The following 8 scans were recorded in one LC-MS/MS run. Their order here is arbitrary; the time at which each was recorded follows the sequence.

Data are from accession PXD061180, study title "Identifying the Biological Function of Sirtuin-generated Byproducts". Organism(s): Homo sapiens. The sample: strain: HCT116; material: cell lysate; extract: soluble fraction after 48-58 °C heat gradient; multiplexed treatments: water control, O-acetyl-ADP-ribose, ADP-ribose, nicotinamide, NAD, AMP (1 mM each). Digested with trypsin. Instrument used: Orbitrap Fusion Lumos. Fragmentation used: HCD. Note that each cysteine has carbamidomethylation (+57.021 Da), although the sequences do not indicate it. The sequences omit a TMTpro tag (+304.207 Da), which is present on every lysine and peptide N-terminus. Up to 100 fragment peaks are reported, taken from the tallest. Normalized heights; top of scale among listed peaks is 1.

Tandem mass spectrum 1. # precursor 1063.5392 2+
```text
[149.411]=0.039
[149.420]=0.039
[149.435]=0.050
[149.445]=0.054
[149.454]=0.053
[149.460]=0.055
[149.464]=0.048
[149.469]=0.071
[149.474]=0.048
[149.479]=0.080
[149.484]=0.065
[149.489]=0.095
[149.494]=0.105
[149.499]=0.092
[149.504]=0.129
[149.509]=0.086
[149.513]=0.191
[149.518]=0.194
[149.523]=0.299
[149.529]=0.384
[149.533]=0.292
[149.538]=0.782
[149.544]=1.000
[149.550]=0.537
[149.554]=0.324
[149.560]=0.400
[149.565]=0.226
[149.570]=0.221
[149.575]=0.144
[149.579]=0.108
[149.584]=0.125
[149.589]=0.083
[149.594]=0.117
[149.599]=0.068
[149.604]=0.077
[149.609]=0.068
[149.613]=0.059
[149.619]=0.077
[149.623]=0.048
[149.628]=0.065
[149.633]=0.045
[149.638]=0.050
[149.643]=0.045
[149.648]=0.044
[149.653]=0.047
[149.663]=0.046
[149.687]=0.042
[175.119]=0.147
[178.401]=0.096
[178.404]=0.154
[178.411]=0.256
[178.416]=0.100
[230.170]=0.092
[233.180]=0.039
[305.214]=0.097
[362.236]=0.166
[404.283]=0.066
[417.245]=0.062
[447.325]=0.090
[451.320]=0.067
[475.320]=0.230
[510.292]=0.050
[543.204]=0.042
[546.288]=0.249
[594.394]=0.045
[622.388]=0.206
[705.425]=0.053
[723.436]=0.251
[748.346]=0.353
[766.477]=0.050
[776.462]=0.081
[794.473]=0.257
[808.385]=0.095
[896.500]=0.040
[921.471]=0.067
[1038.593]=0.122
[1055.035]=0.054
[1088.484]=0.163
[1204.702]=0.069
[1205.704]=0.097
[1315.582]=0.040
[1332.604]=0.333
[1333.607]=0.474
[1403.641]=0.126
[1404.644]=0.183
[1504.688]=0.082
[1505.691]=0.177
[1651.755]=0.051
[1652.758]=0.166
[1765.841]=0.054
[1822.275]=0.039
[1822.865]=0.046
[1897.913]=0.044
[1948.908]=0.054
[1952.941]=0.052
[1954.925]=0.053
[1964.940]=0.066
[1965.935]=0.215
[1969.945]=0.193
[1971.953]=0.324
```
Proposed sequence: GLFTAPFPQDSDELER
Probability correct: 0.99
Could also be: none
Marked peaks: y(1) +R 175.12, y(3) +LE 417.25, y(4) +E 546.29, y(6) +SD 748.35, y(9) +PQD 1088.48, y(11) +PF 1332.60, y(12) +A 1403.64, y(13) +T 1504.69, y(14) +F 1651.76, b(1) +G 362.24, b(2) +L 475.32, b(3) +F 622.39, b(4) +T 723.44, b(5) +A 794.47, b(7) +PF 1038.59, y(11)-NH3 1315.58, b(4)-H2O 705.43, b(5)-H2O 776.46, a(2) 447.33, a(3) 594.39, a(5) 766.48, precursor-NH3 2+ 1055.04, PQDSD internal 543.20, tag ion 305.21, y(11) iso1 1333.61, y(12) iso1 1404.64
Elution time: 72.8 minutes

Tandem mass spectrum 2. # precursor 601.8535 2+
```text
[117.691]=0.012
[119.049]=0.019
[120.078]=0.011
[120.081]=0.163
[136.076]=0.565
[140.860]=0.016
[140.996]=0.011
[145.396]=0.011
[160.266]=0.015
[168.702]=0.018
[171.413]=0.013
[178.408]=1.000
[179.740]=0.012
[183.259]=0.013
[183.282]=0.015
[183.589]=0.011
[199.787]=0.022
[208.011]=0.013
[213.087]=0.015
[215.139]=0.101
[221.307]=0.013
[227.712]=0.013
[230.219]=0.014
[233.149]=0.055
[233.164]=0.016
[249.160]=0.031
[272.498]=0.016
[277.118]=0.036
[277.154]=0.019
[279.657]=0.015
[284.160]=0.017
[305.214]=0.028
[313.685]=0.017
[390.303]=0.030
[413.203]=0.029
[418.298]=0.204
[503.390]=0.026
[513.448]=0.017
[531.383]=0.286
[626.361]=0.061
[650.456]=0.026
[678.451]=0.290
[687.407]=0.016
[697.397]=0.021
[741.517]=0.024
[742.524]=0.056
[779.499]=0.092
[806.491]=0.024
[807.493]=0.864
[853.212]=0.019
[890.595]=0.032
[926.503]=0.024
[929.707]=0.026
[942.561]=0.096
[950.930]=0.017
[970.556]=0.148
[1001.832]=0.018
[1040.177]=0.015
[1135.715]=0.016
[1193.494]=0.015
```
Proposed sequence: LLFEYLT
Probability correct: 0.90
Could also be: none
Marked peaks: y(2) +LT 233.15, b(1) +L 418.30, b(2) +L 531.38, b(3) +F 678.45, b(4) +E 807.49, b(5) +Y 970.56, y(2)-H2O 215.14, a(1) 390.30, a(2) 503.39, a(3) 650.46, a(4) 779.50, a(5) 942.56, YL-CO internal 249.16, FE internal 277.12, YL internal 277.15, immonium F 120.08, immonium Y 136.08, tag ion 305.21
Elution time: 84.7 minutes

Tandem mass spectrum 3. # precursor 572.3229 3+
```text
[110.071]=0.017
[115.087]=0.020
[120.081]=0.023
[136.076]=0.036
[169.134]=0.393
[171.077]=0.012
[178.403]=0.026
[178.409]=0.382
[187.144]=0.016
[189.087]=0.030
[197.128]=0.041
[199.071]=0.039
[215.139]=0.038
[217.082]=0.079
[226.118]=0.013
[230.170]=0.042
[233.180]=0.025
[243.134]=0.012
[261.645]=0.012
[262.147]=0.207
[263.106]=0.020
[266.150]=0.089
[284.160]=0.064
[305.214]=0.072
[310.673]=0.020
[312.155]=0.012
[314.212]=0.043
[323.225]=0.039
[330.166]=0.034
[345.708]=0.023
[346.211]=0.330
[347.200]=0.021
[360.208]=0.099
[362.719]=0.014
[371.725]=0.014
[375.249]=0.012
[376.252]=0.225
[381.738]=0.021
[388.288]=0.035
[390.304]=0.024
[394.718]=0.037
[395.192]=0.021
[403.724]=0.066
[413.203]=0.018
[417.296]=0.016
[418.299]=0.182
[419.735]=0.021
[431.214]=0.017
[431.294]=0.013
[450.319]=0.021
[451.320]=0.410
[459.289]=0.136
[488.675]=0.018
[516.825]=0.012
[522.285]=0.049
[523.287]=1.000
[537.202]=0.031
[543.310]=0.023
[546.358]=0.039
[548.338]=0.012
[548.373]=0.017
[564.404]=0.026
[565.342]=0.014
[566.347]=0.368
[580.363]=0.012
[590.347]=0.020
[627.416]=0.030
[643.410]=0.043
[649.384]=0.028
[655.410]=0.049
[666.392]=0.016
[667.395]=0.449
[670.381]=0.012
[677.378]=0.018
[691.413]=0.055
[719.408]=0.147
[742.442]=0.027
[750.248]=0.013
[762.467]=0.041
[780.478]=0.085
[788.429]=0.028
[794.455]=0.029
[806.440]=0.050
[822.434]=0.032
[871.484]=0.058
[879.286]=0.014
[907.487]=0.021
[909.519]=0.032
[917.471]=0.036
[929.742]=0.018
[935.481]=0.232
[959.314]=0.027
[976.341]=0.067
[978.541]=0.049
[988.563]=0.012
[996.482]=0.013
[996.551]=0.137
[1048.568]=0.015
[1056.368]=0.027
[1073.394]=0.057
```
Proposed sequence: AM[Oxidation]PVSELTDK
Probability correct: 0.99
Could also be: none
Marked peaks: y(1) +K 451.32, y(2) +D 566.35, y(3) +T 667.40, y(4) +L 780.48, y(5) +E 909.52, y(6) +S 996.55, b(1) +A 376.25, b(2) +M[Oxidation] 523.29, b(4) +PV 719.41, b(5) +S 806.44, b(6) +E 935.48, b(7) +L 1048.57, y(2)-H2O 548.34, y(3)-H2O 649.38, y(4)-H2O 762.47, y(4)-H2O 2+ 381.74, y(6)-H2O 978.54, b(2)-CH4SO 459.29, b(4)-CH4SO 655.41, b(5)-CH4SO 742.44, b(5)-H2O 788.43, b(6)-CH4SO 871.48, b(6)-H2O 917.47, a(4) 691.41, a(6) 907.49, PV-CO internal 169.13, LT-CO internal 187.14, SE-CO internal 189.09, PV internal 197.13, SE-H2O internal 199.07, LT internal 215.14, SE internal 217.08, EL internal 243.13, PVS-H2O internal 266.15, PVS internal 284.16, SEL-H2O internal 312.16, SEL internal 330.17, PVSE internal 413.20, SELT internal 431.21, tag ion 305.21
Elution time: 28.6 minutes

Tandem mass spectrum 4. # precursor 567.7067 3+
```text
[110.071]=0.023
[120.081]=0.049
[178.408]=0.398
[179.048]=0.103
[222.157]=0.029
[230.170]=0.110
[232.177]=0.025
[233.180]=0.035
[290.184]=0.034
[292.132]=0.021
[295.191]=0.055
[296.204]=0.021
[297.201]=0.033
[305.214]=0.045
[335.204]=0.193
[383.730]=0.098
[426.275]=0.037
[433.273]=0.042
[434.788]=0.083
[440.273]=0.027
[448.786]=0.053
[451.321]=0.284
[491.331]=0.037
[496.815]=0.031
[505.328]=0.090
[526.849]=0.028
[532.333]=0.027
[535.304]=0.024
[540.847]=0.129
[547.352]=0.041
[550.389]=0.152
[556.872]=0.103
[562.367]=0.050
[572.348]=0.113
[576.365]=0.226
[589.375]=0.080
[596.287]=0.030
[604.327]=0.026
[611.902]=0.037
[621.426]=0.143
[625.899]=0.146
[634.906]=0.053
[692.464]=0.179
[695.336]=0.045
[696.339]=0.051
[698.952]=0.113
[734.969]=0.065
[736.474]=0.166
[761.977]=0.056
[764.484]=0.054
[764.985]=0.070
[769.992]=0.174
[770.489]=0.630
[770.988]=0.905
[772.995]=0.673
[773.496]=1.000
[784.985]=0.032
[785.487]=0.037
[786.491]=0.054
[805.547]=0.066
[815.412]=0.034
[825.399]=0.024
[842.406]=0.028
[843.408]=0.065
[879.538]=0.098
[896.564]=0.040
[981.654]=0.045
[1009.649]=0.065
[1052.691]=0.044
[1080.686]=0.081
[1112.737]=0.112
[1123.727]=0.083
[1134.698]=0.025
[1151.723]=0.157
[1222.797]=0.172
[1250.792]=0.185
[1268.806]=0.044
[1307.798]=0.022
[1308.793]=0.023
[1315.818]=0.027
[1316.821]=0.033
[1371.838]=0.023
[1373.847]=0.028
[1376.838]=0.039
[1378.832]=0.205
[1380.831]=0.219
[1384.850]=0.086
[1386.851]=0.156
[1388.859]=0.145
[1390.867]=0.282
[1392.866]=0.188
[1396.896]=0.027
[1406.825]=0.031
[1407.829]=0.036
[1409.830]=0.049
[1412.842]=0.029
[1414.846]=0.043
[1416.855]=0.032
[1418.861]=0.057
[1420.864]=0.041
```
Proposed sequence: QRPPLIAAVK
Probability correct: 0.99
Could also be: none
Marked peaks: y(1) +K 451.32, y(2) +V 550.39, y(3) +A 621.43, y(4) +A 692.46, y(5) +I 805.55, y(8) +PPL 1112.74, y(8) 2+ 556.87, b(1) +Q 433.27, b(2) +R 589.38, b(2) 2+ 295.19, b(5) +PPL 896.56, b(5) 2+ 448.79, b(6) +I 1009.65, b(6) 2+ 505.33, b(7) +A 1080.69, b(7) 2+ 540.85, b(8) +A 1151.72, b(8) 2+ 576.37, b(9) +V 1250.79, b(9) 2+ 625.90, b(2)-NH3 572.35, b(3)-NH3 2+ 335.20, b(4)-NH3 2+ 383.73, b(5)-NH3 879.54, b(5)-NH3 2+ 440.27, b(6)-NH3 2+ 496.82, b(7)-NH3 2+ 532.33, b(8)-NH3 1134.70, a(6) 981.65, a(7) 1052.69, a(8) 1123.73, a(9) 1222.80, tag ion 305.21
Elution time: 33.7 minutes

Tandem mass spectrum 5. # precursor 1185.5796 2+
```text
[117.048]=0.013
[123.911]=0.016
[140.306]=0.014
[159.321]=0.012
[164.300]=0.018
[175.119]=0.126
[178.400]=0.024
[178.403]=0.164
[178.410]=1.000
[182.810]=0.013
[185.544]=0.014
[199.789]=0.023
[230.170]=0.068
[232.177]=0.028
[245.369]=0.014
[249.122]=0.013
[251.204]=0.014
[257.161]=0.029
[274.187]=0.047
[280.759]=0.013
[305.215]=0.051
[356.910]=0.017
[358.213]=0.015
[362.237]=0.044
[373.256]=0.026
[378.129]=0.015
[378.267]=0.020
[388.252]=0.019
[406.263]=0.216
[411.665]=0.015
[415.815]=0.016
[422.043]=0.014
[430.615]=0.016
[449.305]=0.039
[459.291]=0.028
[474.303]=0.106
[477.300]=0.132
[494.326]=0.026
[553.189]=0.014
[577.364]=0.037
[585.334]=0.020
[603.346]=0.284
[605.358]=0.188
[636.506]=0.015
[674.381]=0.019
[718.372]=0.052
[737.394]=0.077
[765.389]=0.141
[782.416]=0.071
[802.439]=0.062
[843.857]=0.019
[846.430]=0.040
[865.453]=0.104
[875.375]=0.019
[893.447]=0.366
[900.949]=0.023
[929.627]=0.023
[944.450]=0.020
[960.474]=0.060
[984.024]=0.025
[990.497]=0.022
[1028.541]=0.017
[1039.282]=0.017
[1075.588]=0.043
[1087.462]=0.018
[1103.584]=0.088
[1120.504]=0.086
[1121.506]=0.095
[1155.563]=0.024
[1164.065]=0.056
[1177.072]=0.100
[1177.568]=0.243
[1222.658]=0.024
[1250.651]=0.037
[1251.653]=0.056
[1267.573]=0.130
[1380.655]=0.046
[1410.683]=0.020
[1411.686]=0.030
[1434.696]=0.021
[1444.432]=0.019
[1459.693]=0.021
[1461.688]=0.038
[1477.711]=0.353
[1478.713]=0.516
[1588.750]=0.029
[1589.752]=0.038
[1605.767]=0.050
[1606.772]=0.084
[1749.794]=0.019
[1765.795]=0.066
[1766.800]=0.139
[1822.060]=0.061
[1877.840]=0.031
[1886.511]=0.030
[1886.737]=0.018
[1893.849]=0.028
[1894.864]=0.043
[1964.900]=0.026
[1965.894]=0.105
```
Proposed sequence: TAQCQPLFCNQDETVVR
Probability correct: 0.99
Could also be: none
Marked peaks: y(1) +R 175.12, y(2) +V 274.19, y(3) +V 373.26, y(4) +T 474.30, y(5) +E 603.35, y(6) +D 718.37, y(7) +Q 846.43, y(8) +N 960.47, y(9) +C 1120.50, y(10) +F 1267.57, y(11) +L 1380.66, y(12) +P 1477.71, y(13) +Q 1605.77, y(14) +C 1765.80, y(15) +Q 1893.85, y(16) +A 1964.90, b(1) +T 406.26, b(2) +A 477.30, b(3) +Q 605.36, b(4) +C 765.39, b(5) +Q 893.45, b(6) +P 990.50, b(7) +L 1103.58, b(8) +F 1250.65, b(9) +C 1410.68, y(2)-NH3 257.16, y(5)-H2O 585.33, y(12)-H2O 1459.69, y(13)-NH3 1588.75, b(2)-H2O 459.29, b(12)-H2O 1749.79, a(1) 378.27, a(2) 449.31, a(3) 577.36, a(4) 737.39, a(5) 865.45, a(7) 1075.59, a(8) 1222.66, precursor-NH3 2+ 1177.07, PLF internal 358.21, tag ion 305.22, y(9) iso1 1121.51, precursor-NH3 2+ iso1 1177.57, b(8) iso1 1251.65, b(9) iso1 1411.69, y(12) iso1 1478.71, y(13)-NH3 iso1 1589.75, y(13) iso1 1606.77, y(14) iso1 1766.80, y(15) iso1 1894.86
Elution time: 31.5 minutes

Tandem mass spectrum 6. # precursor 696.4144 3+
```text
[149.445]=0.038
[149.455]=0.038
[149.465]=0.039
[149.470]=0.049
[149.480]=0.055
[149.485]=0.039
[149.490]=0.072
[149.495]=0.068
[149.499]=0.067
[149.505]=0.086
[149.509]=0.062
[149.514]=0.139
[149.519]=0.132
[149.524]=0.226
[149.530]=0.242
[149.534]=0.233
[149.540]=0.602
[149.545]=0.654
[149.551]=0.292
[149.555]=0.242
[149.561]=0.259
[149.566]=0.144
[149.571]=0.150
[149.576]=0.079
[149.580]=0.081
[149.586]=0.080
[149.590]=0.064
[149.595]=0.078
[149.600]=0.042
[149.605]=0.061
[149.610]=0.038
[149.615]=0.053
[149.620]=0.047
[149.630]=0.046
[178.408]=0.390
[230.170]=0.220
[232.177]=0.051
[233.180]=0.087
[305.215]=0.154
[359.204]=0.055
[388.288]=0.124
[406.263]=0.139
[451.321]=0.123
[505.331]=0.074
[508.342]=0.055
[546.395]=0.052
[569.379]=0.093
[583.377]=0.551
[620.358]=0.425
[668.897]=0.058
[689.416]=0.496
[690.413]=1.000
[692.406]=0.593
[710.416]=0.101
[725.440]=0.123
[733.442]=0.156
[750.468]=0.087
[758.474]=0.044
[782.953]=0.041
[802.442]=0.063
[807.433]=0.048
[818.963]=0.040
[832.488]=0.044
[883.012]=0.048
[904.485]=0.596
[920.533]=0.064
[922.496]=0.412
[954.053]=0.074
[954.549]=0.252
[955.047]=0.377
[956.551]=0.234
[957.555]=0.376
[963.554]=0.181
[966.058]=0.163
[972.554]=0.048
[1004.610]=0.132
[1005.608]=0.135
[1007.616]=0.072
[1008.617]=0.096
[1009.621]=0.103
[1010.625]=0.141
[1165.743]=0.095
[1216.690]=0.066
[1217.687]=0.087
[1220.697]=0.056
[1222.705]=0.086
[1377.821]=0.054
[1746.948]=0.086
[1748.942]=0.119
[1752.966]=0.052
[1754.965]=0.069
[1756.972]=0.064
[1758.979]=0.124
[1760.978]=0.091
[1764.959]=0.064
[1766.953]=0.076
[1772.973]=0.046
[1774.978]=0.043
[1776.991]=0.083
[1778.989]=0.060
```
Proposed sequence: TVDLKPDW[Oxidation]GK
Probability correct: 0.90
Could also be: none
Marked peaks: y(1) +K 451.32, y(2) +G 508.34, y(3) +W[Oxidation] 710.42, y(5) +PD 922.50, b(1) +T 406.26, b(2) +V 505.33, b(3) +D 620.36, b(4) +L 733.44, b(5) +K 1165.74, b(5) 2+ 583.38, b(7) +PD 1377.82, b(7) 2+ 689.42, b(9) 2+ +W[Oxidation]G 818.96, y(3)-H2O 692.41, y(4)-H2O 807.43, y(5)-H2O 904.49, y(6)-H2O 2+ 668.90, y(7)-H2O 2+ 725.44, y(8)-H2O 2+ 782.95, y(9)-H2O 2+ 832.49, precursor-H2O 3+ 690.41, DLKP internal 758.47, tag ion 305.22
Elution time: 36.9 minutes

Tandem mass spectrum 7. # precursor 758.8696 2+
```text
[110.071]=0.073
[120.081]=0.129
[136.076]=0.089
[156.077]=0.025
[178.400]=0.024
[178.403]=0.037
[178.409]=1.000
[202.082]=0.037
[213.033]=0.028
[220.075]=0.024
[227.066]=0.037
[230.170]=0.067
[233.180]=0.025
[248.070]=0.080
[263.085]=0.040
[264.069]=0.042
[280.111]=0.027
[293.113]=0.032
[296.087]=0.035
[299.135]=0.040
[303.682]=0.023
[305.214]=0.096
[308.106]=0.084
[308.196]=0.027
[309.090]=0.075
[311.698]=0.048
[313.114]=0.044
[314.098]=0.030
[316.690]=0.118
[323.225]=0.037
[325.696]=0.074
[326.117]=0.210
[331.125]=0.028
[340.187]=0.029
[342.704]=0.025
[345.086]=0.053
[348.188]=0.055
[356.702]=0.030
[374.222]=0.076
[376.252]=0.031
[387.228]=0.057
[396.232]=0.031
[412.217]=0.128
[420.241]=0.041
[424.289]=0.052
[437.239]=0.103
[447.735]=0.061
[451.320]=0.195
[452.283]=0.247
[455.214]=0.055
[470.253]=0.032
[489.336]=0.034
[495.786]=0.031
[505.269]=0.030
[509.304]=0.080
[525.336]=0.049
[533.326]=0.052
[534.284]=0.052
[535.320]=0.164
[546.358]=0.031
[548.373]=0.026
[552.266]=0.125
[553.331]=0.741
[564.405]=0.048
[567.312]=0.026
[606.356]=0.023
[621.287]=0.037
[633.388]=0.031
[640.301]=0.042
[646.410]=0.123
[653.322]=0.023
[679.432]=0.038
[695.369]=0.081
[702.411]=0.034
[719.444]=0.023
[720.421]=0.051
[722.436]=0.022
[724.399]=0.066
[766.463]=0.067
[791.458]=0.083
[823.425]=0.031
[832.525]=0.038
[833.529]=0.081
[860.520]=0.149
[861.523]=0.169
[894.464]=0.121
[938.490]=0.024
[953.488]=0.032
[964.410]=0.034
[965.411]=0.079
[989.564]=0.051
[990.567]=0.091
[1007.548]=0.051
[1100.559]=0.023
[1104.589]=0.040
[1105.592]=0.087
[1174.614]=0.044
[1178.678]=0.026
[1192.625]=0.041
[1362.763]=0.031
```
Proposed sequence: FTPPLEDSCF
Probability correct: 0.99
Could also be: none
Marked peaks: y(2) +CF 326.12, y(8) 964.41, b(1) +F 452.28, b(2) +T 553.33, b(5) +PPL 860.52, b(6) +E 989.56, b(7) +D 1104.59, y(2)-H2O 308.11, b(2)-H2O 535.32, a(1) 424.29, a(2) 525.34, a(5) 832.53, PPL internal 308.20, PLE internal 340.19, PPLE internal 437.24, PLED internal 455.21, PPLED internal 552.27, immonium F 120.08, tag ion 305.21
Elution time: 77.4 minutes

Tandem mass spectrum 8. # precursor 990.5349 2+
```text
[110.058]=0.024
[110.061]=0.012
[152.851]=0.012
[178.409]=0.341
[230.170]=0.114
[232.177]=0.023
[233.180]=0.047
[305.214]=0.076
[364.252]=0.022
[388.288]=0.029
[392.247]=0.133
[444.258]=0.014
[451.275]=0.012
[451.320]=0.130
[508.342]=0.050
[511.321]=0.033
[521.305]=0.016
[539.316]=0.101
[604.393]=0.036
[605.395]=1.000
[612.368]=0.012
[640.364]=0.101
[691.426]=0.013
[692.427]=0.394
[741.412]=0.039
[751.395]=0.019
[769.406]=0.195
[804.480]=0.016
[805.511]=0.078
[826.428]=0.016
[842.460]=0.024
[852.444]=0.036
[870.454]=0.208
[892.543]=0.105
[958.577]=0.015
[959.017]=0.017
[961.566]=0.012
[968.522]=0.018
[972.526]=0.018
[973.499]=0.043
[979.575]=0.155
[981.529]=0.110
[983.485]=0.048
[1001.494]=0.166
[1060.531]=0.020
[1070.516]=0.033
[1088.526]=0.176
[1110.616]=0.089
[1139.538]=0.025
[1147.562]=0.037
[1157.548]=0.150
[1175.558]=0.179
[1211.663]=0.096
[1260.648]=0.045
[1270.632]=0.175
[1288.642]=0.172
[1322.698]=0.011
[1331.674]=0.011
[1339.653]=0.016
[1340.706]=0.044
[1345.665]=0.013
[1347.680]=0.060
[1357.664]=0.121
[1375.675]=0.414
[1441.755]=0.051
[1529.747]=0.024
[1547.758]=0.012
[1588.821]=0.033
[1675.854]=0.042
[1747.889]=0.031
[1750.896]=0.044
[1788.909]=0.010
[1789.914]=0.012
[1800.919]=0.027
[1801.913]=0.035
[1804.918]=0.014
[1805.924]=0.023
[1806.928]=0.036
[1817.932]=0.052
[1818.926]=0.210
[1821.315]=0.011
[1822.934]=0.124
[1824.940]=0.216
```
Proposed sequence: SFTETMSSLSPGK
Probability correct: 0.99
Could also be: none
Marked peaks: y(1) +K 451.32, y(2) +G 508.34, y(3) +P 605.40, y(4) +S 692.43, y(5) +L 805.51, y(6) +S 892.54, y(7) +S 979.58, y(8) +M 1110.62, y(9) +T 1211.66, y(10) +E 1340.71, y(11) +T 1441.76, y(12) +F 1588.82, b(1) +S 392.25, b(2) +F 539.32, b(3) +T 640.36, b(4) +E 769.41, b(5) +T 870.45, b(6) +M 1001.49, b(7) +S 1088.53, b(8) +S 1175.56, b(9) +L 1288.64, b(10) +S 1375.68, b(12) +PG 1529.75, y(7)-H2O 961.57, y(10)-H2O 1322.70, b(2)-H2O 521.31, b(4)-H2O 751.40, b(5)-H2O 852.44, b(6)-H2O 983.49, b(7)-H2O 1070.52, b(8)-H2O 1157.55, b(9)-H2O 1270.63, b(10)-H2O 1357.66, a(1) 364.25, a(2) 511.32, a(3) 612.37, a(4) 741.41, a(5) 842.46, a(6) 973.50, a(7) 1060.53, a(8) 1147.56, a(9) 1260.65, a(10) 1347.68, precursor-H2O 2+ 981.53, tag ion 305.21
Elution time: 49.5 minutes